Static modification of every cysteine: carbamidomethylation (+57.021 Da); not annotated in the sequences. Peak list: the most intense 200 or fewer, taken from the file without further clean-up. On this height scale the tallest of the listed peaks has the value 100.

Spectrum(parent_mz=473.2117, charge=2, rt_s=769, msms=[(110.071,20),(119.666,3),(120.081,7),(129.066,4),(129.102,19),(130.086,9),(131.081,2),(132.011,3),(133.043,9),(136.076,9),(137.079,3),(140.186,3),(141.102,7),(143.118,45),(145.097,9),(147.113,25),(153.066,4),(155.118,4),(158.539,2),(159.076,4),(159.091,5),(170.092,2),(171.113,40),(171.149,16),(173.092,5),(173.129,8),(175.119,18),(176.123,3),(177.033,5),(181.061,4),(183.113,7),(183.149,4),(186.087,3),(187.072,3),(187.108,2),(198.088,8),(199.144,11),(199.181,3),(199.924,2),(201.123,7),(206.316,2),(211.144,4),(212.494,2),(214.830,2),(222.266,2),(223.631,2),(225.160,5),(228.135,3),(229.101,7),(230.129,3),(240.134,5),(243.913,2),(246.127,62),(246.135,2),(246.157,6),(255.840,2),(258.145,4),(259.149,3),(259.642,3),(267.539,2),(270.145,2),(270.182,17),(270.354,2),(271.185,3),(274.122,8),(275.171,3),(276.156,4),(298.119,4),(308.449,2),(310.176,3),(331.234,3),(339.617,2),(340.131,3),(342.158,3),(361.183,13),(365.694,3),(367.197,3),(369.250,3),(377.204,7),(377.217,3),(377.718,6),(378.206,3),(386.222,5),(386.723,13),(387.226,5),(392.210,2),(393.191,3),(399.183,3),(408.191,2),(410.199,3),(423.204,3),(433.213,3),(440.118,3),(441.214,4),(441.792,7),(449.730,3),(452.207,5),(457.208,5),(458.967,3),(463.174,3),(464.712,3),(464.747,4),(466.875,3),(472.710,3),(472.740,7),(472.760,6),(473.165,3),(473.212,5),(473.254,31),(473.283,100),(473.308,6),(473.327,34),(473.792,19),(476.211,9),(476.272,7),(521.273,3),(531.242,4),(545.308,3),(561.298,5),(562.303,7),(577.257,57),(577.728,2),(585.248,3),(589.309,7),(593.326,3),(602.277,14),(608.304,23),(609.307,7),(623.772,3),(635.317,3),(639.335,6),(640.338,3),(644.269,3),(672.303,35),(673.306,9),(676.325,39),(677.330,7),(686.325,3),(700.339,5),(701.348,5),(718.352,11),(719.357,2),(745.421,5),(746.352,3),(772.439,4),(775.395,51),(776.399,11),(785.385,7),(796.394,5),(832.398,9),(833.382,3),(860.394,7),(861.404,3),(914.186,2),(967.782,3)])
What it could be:
  CISAM[+15.9949]GYK [95%]
Formula: C39H64N10O13S2
Calculated mass: 944.4096 Da
Matched intensity: 19%
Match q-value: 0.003
Protein's organism: Homo sapiens
Measured neutral mass: 944.409 Da
Fragment matches:
a2 246.127
y6 672.303
y1 147.113
y6-CH4SO 608.304
y1-H2O 129.102
immonium Y 136.076
y1-NH3 130.086
y6 isotope 673.306
a1 133.043
b2 274.122
y6-CH4SO isotope 609.307
y7 785.385
precursor++ 473.212
precursor-CH4SO++ 441.214
y3 367.197
y5-CH4SO 521.273
y2 310.176
immonium Y isotope 137.079
Likely interfering peptide: AVVVTDGER (2+, m/z 473.25): b2 171.113, y1 175.119, b3 270.182, y3 361.183, b4 369.250, y4 476.211, y5 577.257, y6 676.325, y7 775.395

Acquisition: Sample organism: Homo sapiens. Sample conditions: material: PBMC-derived macrophages; treatment: untreated; time: 48 h; medium: RPMI-1640 with 5% human serum and M-CSF. Protease: trypsin. Acquisition: HCD on Orbitrap Exploris 480.